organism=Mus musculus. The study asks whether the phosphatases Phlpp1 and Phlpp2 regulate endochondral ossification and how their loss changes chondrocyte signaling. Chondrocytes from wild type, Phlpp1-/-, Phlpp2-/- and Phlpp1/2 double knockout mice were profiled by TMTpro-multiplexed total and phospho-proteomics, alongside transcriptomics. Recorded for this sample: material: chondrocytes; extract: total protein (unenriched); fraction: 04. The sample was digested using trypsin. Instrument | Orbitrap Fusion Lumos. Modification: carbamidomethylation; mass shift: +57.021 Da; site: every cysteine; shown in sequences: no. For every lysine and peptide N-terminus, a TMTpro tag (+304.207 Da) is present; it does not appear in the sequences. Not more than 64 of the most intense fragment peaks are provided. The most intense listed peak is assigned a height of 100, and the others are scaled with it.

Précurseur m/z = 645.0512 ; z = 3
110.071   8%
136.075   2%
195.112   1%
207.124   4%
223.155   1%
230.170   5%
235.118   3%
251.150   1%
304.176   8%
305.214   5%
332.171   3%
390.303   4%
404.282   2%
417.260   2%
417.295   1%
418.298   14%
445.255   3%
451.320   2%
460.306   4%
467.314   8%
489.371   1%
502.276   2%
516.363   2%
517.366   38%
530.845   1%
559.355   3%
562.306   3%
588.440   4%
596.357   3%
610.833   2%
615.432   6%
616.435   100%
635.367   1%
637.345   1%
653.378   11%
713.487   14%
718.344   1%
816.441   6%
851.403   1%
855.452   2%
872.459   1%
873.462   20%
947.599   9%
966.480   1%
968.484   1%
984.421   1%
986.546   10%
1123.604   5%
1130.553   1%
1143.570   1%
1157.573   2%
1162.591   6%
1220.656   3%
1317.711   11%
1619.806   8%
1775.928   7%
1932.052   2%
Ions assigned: nothing assigned
First choice: no reliable match
Neutral mass: 1932.132 Da